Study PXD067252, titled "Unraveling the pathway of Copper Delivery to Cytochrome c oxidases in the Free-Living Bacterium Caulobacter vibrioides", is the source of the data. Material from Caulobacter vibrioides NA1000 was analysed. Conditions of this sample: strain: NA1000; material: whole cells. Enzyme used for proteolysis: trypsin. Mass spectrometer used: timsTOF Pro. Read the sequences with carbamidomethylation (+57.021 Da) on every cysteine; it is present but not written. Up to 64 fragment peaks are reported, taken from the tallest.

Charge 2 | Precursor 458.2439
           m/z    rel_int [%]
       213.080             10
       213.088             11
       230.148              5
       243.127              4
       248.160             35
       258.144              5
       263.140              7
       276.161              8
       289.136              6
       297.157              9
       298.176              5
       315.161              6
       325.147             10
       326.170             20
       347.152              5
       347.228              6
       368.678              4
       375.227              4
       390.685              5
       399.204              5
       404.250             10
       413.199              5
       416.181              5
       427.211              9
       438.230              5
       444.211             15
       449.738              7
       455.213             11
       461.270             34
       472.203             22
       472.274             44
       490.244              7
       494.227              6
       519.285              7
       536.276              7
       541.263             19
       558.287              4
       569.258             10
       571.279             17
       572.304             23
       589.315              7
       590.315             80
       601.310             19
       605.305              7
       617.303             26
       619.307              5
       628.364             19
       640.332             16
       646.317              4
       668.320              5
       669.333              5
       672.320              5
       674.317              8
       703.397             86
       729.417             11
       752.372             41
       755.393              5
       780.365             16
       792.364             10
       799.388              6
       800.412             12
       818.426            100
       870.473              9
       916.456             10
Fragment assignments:
248.160: y2 +TK
347.228: y3 +V
404.250: y4 +G
461.270: y5 +G
590.315: y6 +E
703.397: y7 +I
818.426: y8 +D
213.088: b2 +PD
326.170: b3 +I
455.213: b4 +E
569.258: b6 +GG
668.320: b7 +V
230.148: y2-H2O
572.304: y6-H2O
800.412: y8-H2O
494.227: b5-H2O
298.176: a3
541.263: a6
640.332: a7
258.144: int GVT
Plausible peptides:
1. PDIEGGVTK - 99%
Modified residues: none
Matched intensity: 52%
Cleavages seen: 7 of 8
Neutral mass: 914.473 Da
Order not fixed by the main ion series: T8-K9